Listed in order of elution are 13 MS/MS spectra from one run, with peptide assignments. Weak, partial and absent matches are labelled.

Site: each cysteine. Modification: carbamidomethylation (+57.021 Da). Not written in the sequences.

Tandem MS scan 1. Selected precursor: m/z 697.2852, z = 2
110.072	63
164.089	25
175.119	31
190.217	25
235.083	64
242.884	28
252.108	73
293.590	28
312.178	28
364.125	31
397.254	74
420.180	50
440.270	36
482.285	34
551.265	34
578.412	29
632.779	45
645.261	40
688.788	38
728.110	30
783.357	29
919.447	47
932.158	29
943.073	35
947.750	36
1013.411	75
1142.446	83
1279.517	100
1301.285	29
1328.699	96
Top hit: NHEGDEDDGHIR (0.90)
Matched intensity: 37%
Protein's organism: Rattus norvegicus
Stretches of unproven order: G4-D8, G9-I11
Fragment assignments:
110.072	63	H immonium
164.089	25	?
175.119	31	y1
190.217	25	?
235.083	64	b2-NH3
242.884	28	?
252.108	73	b2
293.590	28	?
312.178	28	?
364.125	31	b3-NH3
397.254	74	?
420.180	50	?
440.270	36	?
482.285	34	y4
551.265	34	?
578.412	29	?
632.779	45	?
645.261	40	?
688.788	38	precursor-NH3^2+
728.110	30	?
783.357	29	?
919.447	47	?
932.158	29	?
943.073	35	?
947.750	36	?
1013.411	75	y9
1142.446	83	?
1279.517	100	y11
1301.285	29	?
1328.699	96	?

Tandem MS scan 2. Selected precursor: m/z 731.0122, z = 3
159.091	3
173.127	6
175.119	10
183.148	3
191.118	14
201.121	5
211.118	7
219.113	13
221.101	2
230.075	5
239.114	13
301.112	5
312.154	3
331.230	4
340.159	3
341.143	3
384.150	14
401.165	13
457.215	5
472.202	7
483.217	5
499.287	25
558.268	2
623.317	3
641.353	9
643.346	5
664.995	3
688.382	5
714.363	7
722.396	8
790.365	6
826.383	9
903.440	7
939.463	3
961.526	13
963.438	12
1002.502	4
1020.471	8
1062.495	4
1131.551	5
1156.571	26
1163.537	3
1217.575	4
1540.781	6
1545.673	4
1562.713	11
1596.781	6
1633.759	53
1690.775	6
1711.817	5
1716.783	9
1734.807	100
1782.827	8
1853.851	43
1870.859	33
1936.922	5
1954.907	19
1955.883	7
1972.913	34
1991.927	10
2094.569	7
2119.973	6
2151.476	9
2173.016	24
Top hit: AFTHTAQYDEAISDYFRR (0.90)
Matched intensity: 57%
Protein's organism: Rattus norvegicus
Stretches of unproven order: T3-H4, Q7-D9, E10-D14, Y15-R17
Fragment assignments:
159.091	3	?
173.127	6	int. IS-CO
175.119	10	y1
183.148	3	?
191.118	14	a2
201.121	5	int. IS
211.118	7	int. TH-CO
219.113	13	b2
221.101	2	int. TH-H2O
230.075	5	?
239.114	13	int. TH
301.112	5	?
312.154	3	?
331.230	4	?
340.159	3	int. THT
341.143	3	?
384.150	14	?
401.165	13	?
457.215	5	b4
472.202	7	?
483.217	5	?
499.287	25	?
558.268	2	b5
623.317	3	?
641.353	9	y4
643.346	5	?
664.995	3	?
688.382	5	?
714.363	7	?
722.396	8	?
790.365	6	?
826.383	9	y6-NH3
903.440	7	?
939.463	3	y7-NH3
961.526	13	?
963.438	12	?
1002.502	4	?
1020.471	8	?
1062.495	4	?
1131.551	5	?
1156.571	26	y9
1163.537	3	?
1217.575	4	?
1540.781	6	?
1545.673	4	?
1562.713	11	y12
1596.781	6	?
1633.759	53	y13
1690.775	6	?
1711.817	5	?
1716.783	9	y14-H2O
1734.807	100	y14
1782.827	8	?
1853.851	43	y15-H2O
1870.859	33	?
1936.922	5	?
1954.907	19	y16-H2O
1955.883	7	y16-NH3
1972.913	34	y16
1991.927	10	?
2094.569	7	?
2119.973	6	y17
2151.476	9	?
2173.016	24	?

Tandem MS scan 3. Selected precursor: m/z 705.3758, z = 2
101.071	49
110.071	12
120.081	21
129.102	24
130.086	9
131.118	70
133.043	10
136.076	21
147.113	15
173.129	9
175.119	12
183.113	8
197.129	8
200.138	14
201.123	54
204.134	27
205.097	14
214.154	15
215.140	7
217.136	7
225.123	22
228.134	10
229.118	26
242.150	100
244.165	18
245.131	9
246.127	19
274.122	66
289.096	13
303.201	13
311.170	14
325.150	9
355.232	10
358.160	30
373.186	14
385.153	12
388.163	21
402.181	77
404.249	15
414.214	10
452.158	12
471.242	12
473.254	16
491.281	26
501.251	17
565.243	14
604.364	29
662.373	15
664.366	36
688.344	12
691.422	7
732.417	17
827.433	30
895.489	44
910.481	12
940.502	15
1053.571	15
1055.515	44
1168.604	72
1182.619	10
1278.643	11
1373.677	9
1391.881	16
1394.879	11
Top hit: LQLCYQLSTVGK (0.99)
Matched intensity: 48%
Protein's organism: Rattus norvegicus
Stretches of unproven order: L1-Q2
Fragment assignments:
101.071	49	Q immonium
110.071	12	?
120.081	21	?
129.102	24	y1-H2O
130.086	9	y1-NH3
131.118	70	?
133.043	10	C(cam) immonium
136.076	21	Y immonium
147.113	15	y1
173.129	9	?
175.119	12	?
183.113	8	?
197.129	8	?
200.138	14	?
201.123	54	?
204.134	27	y2
205.097	14	?
214.154	15	a2
215.140	7	?
217.136	7	?
225.123	22	b2-NH3
228.134	10	?
229.118	26	?
242.150	100	b2
244.165	18	?
245.131	9	?
246.127	19	?
274.122	66	?
289.096	13	?
303.201	13	y3
311.170	14	?
325.150	9	?
355.232	10	b3
358.160	30	?
373.186	14	?
385.153	12	?
388.163	21	?
402.181	77	int. QLC
404.249	15	y4
414.214	10	?
452.158	12	int. CYQ
471.242	12	?
473.254	16	?
491.281	26	y5
501.251	17	?
565.243	14	int. QLCY
604.364	29	y6
662.373	15	?
664.366	36	?
688.344	12	?
691.422	7	?
732.417	17	y7
827.433	30	?
895.489	44	y8
910.481	12	?
940.502	15	?
1053.571	15	?
1055.515	44	y9
1168.604	72	y10
1182.619	10	?
1278.643	11	y11-H2O
1373.677	9	?
1391.881	16	?
1394.879	11	?

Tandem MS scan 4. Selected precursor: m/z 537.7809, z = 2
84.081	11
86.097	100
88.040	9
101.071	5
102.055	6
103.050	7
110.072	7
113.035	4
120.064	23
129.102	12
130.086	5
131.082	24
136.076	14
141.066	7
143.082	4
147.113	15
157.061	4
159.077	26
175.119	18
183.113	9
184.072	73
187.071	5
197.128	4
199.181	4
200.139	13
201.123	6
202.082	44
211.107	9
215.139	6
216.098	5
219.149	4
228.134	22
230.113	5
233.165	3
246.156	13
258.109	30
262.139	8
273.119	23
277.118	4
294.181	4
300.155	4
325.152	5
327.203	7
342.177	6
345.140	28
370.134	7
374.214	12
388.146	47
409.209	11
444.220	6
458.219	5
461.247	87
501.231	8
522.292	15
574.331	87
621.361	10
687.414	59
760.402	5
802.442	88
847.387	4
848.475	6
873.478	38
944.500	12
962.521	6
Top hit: NSADLSGAALR (0.75)
Fragment assignments:
84.081	11	?
86.097	100	L/I immonium
88.040	9	D immonium
101.071	5	?
102.055	6	?
103.050	7	?
110.072	7	?
113.035	4	?
120.064	23	?
129.102	12	?
130.086	5	?
131.082	24	int. SA-CO
136.076	14	?
141.066	7	int. SA-H2O
143.082	4	int. AA
147.113	15	?
157.061	4	?
159.077	26	int. SA
175.119	18	y1
183.113	9	int. LS-H2O
184.072	73	b2-H2O
187.071	5	int. AD
197.128	4	?
199.181	4	?
200.139	13	?
201.123	6	int. LS
202.082	44	b2
211.107	9	?
215.139	6	?
216.098	5	int. SGA
219.149	4	?
228.134	22	?
230.113	5	?
233.165	3	?
246.156	13	?
258.109	30	?
262.139	8	?
273.119	23	b3
277.118	4	?
294.181	4	?
300.155	4	int. ADL
325.152	5	?
327.203	7	?
342.177	6	?
345.140	28	?
370.134	7	b4-H2O
374.214	12	?
388.146	47	b4
409.209	11	?
444.220	6	?
458.219	5	?
461.247	87	?
501.231	8	b5
522.292	15	?
574.331	87	y6
621.361	10	?
687.414	59	y7
760.402	5	?
802.442	88	y8
847.387	4	?
848.475	6	?
873.478	38	y9
944.500	12	?
962.521	6	?
Likely interfering peptide: LNNLVLFDK, 2+, precursor 538.31. Ions: 147.113 -> y1, 228.134 -> b2, 262.139 -> y2, 342.177 -> b3, 409.209 -> y3, 522.292 -> y4, 621.361 -> y5

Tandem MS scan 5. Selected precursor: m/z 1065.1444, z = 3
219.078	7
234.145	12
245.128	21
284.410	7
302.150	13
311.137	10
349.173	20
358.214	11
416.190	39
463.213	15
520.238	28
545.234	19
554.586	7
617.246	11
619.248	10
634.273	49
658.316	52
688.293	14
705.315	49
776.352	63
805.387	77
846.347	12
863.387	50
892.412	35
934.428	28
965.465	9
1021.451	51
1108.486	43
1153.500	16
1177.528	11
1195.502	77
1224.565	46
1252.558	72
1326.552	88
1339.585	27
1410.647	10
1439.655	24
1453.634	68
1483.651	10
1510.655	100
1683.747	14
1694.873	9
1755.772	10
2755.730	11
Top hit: RGSDELFSTCVSNGPFIMSSSASAANGNDSK (0.99)
Matched intensity: 93%
Protein's organism: Rattus norvegicus
Stretches of unproven order: R1-D4, T9-C10, P15-F16, S30-K31
Fragment assignments:
219.078	7	int. MS
234.145	12	y2
245.128	21	int. PF
284.410	7	?
302.150	13	int. GPF
311.137	10	?
349.173	20	y3
358.214	11	int. PFI
416.190	39	b4
463.213	15	y4
520.238	28	y5
545.234	19	b5
554.586	7	?
617.246	11	y6-NH3
619.248	10	?
634.273	49	y6
658.316	52	b6
688.293	14	y7-NH3
705.315	49	y7
776.352	63	y8
805.387	77	b7
846.347	12	y9-NH3
863.387	50	y9
892.412	35	b8
934.428	28	y10
965.465	9	?
1021.451	51	y11
1108.486	43	y12
1153.500	16	b10
1177.528	11	y13-H2O
1195.502	77	y13
1224.565	46	a11
1252.558	72	b11
1326.552	88	y14
1339.585	27	b12
1410.647	10	?
1439.655	24	y15
1453.634	68	b13
1483.651	10	?
1510.655	100	b14
1683.747	14	y17
1694.873	9	?
1755.772	10	?
2755.730	11	?

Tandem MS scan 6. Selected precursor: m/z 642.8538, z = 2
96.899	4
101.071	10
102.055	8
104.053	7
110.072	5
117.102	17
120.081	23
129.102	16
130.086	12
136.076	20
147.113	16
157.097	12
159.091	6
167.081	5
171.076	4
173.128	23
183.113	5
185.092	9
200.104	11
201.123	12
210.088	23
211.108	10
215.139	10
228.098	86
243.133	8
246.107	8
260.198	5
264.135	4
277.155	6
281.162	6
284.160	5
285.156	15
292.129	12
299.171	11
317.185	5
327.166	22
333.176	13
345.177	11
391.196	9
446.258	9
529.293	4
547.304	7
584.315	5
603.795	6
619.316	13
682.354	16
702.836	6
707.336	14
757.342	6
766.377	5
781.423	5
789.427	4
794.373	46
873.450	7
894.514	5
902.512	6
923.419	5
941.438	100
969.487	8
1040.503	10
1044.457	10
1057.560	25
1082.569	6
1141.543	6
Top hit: VQYLVYQMLK (0.99)
Matched intensity: 21%
Protein's organism: Rattus norvegicus
Stretches of unproven order: V1-Q2, Y6-M8
Fragment assignments:
96.899	4	?
101.071	10	Q immonium
102.055	8	?
104.053	7	M immonium
110.072	5	?
117.102	17	?
120.081	23	?
129.102	16	y1-H2O
130.086	12	y1-NH3
136.076	20	Y immonium
147.113	16	y1
157.097	12	?
159.091	6	?
167.081	5	?
171.076	4	?
173.128	23	?
183.113	5	?
185.092	9	?
200.104	11	?
201.123	12	?
210.088	23	?
211.108	10	b2-NH3
215.139	10	?
228.098	86	?
243.133	8	?
246.107	8	?
260.198	5	y2
264.135	4	?
277.155	6	?
281.162	6	?
284.160	5	?
285.156	15	?
292.129	12	?
299.171	11	?
317.185	5	?
327.166	22	?
333.176	13	y5-NH3^2+
345.177	11	?
391.196	9	b3
446.258	9	?
529.293	4	y8^2+
547.304	7	?
584.315	5	?
603.795	6	?
619.316	13	?
682.354	16	y5
702.836	6	?
707.336	14	?
757.342	6	?
766.377	5	?
781.423	5	y6
789.427	4	?
794.373	46	?
873.450	7	?
894.514	5	y7
902.512	6	?
923.419	5	?
941.438	100	?
969.487	8	?
1040.503	10	?
1044.457	10	?
1057.560	25	y8
1082.569	6	?
1141.543	6	?

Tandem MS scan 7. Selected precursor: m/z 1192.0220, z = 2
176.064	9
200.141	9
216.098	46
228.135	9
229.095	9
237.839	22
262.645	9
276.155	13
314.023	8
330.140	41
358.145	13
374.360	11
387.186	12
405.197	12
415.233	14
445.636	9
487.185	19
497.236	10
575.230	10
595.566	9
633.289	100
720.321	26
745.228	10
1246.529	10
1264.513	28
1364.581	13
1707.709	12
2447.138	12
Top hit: TNNIAYEDVVGGEDWSPMEEK (0.90)
Matched intensity: 67%
Stretches of unproven order: T1-N2, I4-V10, G11-W15, P17-M18, E20-K21
Fragment assignments:
176.064	9	?
200.141	9	int. NI-CO
216.098	46	b2
228.135	9	int. NI
229.095	9	?
237.839	22	?
262.645	9	?
276.155	13	y2
314.023	8	?
330.140	41	b3
358.145	13	int. PME
374.360	11	?
387.186	12	y3-H2O
405.197	12	y3
415.233	14	?
445.636	9	?
487.185	19	int. PMEE
497.236	10	b5-NH3
575.230	10	?
595.566	9	?
633.289	100	y5
720.321	26	y6
745.228	10	?
1246.529	10	?
1264.513	28	y11
1364.581	13	?
1707.709	12	?
2447.138	12	?

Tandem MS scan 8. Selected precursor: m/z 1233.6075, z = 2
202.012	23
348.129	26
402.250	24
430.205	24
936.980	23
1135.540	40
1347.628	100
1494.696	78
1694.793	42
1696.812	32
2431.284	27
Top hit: LISQACVSIFPDSGNFNVDNIR (0.60)
Fragment assignments:
202.012	23	?
348.129	26	?
402.250	24	y3
430.205	24	?
936.980	23	?
1135.540	40	y10
1347.628	100	y12
1494.696	78	y13
1694.793	42	y15
1696.812	32	?
2431.284	27	?

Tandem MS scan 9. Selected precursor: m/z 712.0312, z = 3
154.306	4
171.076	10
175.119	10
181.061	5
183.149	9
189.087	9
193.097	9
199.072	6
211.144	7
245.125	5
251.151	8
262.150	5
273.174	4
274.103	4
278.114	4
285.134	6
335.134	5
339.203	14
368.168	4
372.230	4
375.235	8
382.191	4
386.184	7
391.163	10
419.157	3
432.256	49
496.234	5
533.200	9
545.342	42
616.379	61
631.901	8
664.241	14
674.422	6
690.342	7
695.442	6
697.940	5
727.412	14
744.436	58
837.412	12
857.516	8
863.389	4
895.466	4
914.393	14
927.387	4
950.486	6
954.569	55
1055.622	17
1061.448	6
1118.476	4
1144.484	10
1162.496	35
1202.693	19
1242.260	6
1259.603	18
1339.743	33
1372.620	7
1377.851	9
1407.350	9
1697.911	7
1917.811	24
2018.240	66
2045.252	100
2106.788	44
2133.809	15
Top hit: ESGYNMIHFTPLQALGLSR (0.99)
Matched intensity: 59%
Protein's organism: Rattus norvegicus
Stretches of unproven order: E1-G3, N5-I7
Fragment assignments:
154.306	4	?
171.076	10	?
175.119	10	y1
181.061	5	?
183.149	9	int. PL-CO
189.087	9	a2
193.097	9	?
199.072	6	b2-H2O
211.144	7	int. PL
245.125	5	y2-NH3
251.151	8	int. IH
262.150	5	y2
273.174	4	y5^2+
274.103	4	b3
278.114	4	int. YN
285.134	6	int. HF
335.134	5	int. GYN
339.203	14	int. PLQ
368.168	4	?
372.230	4	?
375.235	8	y3
382.191	4	int. MIH
386.184	7	int. HFT
391.163	10	?
419.157	3	b4-H2O
432.256	49	y4
496.234	5	int. NMIH
533.200	9	b5-H2O
545.342	42	y5
616.379	61	y6
631.901	8	?
664.241	14	b6-H2O
674.422	6	?
690.342	7	?
695.442	6	?
697.940	5	?
727.412	14	y7-NH3
744.436	58	y7
837.412	12	?
857.516	8	y8
863.389	4	?
895.466	4	?
914.393	14	b8-H2O
927.387	4	?
950.486	6	y17-H2O^2+
954.569	55	y9
1055.622	17	y10
1061.448	6	b9-H2O
1118.476	4	?
1144.484	10	?
1162.496	35	b10-H2O
1202.693	19	y11
1242.260	6	?
1259.603	18	?
1339.743	33	y12
1372.620	7	b12-H2O
1377.851	9	?
1407.350	9	?
1697.911	7	y15
1917.811	24	?
2018.240	66	?
2045.252	100	?
2106.788	44	?
2133.809	15	?

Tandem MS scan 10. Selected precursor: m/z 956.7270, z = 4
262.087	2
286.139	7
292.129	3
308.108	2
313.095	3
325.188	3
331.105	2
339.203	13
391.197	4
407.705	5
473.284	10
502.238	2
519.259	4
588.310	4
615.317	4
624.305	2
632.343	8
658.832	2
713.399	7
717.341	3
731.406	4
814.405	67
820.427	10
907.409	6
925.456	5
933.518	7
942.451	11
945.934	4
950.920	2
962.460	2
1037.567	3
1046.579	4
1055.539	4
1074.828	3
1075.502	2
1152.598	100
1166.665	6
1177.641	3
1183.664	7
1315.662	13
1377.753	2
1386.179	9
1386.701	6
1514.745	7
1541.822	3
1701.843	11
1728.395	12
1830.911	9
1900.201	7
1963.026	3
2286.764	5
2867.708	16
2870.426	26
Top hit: QVYQIVKPLNPNFCFLQCTSAYPLQPEDANLR (0.90)
Matched intensity: 65%
Stretches of unproven order: Q1-Y3, K7-N10, P11-F13, C14-S20, A29-R32
Fragment assignments:
262.087	2	int. CT
286.139	7	?
292.129	3	int. YQ
308.108	2	int. FC
313.095	3	?
325.188	3	int. PLN
331.105	2	?
339.203	13	int. PLQ
391.197	4	b3
407.705	5	y7^2+
473.284	10	y4
502.238	2	b4-NH3
519.259	4	b4
588.310	4	y5
615.317	4	b5-NH3
624.305	2	?
632.343	8	b5
658.832	2	?
713.399	7	b6-H2O
717.341	3	y6
731.406	4	b6
814.405	67	y7
820.427	10	?
907.409	6	?
925.456	5	?
933.518	7	?
942.451	11	y8
945.934	4	?
950.920	2	?
962.460	2	?
1037.567	3	?
1046.579	4	?
1055.539	4	y9
1074.828	3	?
1075.502	2	?
1152.598	100	y10
1166.665	6	b10-NH3
1177.641	3	?
1183.664	7	b10
1315.662	13	y11
1377.753	2	b12-NH3
1386.179	9	?
1386.701	6	y12
1514.745	7	?
1541.822	3	b13
1701.843	11	?
1728.395	12	?
1830.911	9	b15-H2O
1900.201	7	?
1963.026	3	?
2286.764	5	?
2867.708	16	?
2870.426	26	?

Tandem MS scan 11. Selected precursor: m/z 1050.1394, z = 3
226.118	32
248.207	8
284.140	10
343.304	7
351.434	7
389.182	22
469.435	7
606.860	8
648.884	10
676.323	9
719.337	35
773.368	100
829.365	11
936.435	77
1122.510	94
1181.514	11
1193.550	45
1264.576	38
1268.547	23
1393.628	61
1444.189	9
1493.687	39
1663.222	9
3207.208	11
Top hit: KDVSGTMPDSYSPQYVEAAWYPWWER (0.90)
Matched intensity: 81%
Stretches of unproven order: K1-M7, P8-Y11, P13-V16, W23-R26
Fragment assignments:
226.118	32	b2-H2O
248.207	8	?
284.140	10	int. PW
343.304	7	?
351.434	7	?
389.182	22	int. PQY
469.435	7	?
606.860	8	?
648.884	10	?
676.323	9	y4
719.337	35	b7
773.368	100	y5
829.365	11	?
936.435	77	y6
1122.510	94	y7
1181.514	11	b11
1193.550	45	y8
1264.576	38	y9
1268.547	23	b12
1393.628	61	y10
1444.189	9	?
1493.687	39	?
1663.222	9	?
3207.208	11	?

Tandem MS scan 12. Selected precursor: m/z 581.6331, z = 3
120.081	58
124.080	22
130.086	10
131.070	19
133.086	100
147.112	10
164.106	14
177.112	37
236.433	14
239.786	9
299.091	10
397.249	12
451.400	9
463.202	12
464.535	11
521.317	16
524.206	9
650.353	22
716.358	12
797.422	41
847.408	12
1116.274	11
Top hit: MPFSLVGDVFELNFK (0.90)
Matched intensity: 38%
Protein's organism: Rattus norvegicus
Stretches of unproven order: M1-S4, L5-D8, L12-F14
Fragment assignments:
120.081	58	F immonium
124.080	22	?
130.086	10	y1-NH3
131.070	19	?
133.086	100	?
147.112	10	y1
164.106	14	?
177.112	37	?
236.433	14	?
239.786	9	?
299.091	10	?
397.249	12	?
451.400	9	?
463.202	12	b4
464.535	11	?
521.317	16	y4
524.206	9	?
650.353	22	y5
716.358	12	?
797.422	41	y6
847.408	12	b8
1116.274	11	?

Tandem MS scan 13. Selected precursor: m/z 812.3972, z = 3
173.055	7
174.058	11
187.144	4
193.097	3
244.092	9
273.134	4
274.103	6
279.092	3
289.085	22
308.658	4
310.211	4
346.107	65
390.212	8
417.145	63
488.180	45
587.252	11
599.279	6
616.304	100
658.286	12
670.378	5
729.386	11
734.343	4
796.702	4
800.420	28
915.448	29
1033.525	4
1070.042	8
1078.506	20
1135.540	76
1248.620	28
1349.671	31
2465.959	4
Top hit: (ac)-MDGAAVASDLLTLGYDALPEGASR (0.99)
Matched intensity: 92%
Protein's organism: Rattus norvegicus
Stretches of unproven order: S8-L11, P19-E20, G21-R24
Fragment assignments:
173.055	7	int. DG
174.058	11	b1
187.144	4	?
193.097	3	?
244.092	9	int. DGA
273.134	4	?
274.103	6	int. ASD
279.092	3	?
289.085	22	b2
308.658	4	y6^2+
310.211	4	?
346.107	65	b3
390.212	8	y4
417.145	63	b4
488.180	45	b5
587.252	11	b6
599.279	6	y6-NH3
616.304	100	y6
658.286	12	b7
670.378	5	?
729.386	11	y7
734.343	4	?
796.702	4	?
800.420	28	y8
915.448	29	y9
1033.525	4	?
1070.042	8	?
1078.506	20	y10
1135.540	76	y11
1248.620	28	y12
1349.671	31	y13
2465.959	4	?

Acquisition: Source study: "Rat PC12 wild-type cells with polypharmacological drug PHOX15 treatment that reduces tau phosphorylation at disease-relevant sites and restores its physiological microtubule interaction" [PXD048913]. The sample was obtained from Rattus norvegicus. Digestion of the proteins employed trypsin. The mass spectrometer was Q Exactive.